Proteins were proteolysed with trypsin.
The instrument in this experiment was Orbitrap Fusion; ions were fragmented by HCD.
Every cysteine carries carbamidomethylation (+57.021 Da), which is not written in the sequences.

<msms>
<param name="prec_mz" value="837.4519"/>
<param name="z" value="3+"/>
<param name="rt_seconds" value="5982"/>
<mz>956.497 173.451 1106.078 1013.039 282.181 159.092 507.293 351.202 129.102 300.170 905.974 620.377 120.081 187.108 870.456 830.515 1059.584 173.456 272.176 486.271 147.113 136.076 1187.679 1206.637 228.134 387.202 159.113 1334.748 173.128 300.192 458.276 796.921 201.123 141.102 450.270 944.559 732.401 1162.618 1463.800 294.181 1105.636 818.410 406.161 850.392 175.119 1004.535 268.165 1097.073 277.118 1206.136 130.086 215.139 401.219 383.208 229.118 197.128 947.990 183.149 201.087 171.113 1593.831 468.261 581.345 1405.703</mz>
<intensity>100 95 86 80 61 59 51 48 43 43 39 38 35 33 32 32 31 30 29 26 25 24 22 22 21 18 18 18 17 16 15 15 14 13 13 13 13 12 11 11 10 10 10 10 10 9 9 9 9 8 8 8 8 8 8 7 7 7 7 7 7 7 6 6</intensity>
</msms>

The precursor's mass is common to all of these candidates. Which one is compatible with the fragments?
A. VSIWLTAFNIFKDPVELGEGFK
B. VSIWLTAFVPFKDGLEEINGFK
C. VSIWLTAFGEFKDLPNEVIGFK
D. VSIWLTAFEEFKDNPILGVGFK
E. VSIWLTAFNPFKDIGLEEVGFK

D, sequence VSIWLTAFEEFKDNPILGVGFK. Ion matches (b and y): 14 for A, 14 for B, 15 for C, 24 for D and 15 for E.

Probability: 0.99
Ions assigned: 147.113 [y1+]; 294.181 [y2+]; 351.202 [y3+]; 450.270 [y4+]; 507.293 [y5+]; 620.377 [y6+]; 830.515 [y8+]; 944.559 [y9+]; 1059.584 [y10+]; 1187.679 [y11+]; 1334.748 [y12+]; 1463.800 [y13+]; 732.401 [y13++]; 796.921 [y14++]; 870.456 [y15++]; 905.974 [y16++]; 956.497 [y17++]; 1013.039 [y18++]; 1106.078 [y19++]; 1162.618 [y20++]; 1206.136 [y21++]; 187.108 [b2+]; 300.192 [b3+]; 486.271 [b4+]; 129.102 [y1-H2O+]; 130.086 [y1-NH3+]; 947.990 [y17-NH3++]; 1097.073 [y19-H2O++]; 282.181 [b3-H2O+]; 468.261 [b4-H2O+]; 581.345 [b5-H2O+]; 159.113 [a2+]; 458.276 [a4+]; 171.113 [int. LG]; 173.128 [int. SI-CO]; 197.128 [int. LT-H2O]; 201.123 [int. SI]; 215.139 [int. LT]; 272.176 [int. IW-CO]; 277.118 [int. FE]; 300.170 [int. IW]; 383.208 [int. WLT-H2O]; 387.202 [int. SIW]; 401.219 [int. WLT]; 406.161 [int. FEE]; 120.081 [imm(F)]; 159.092 [imm(W)]; 1206.637 [y21++ isotope]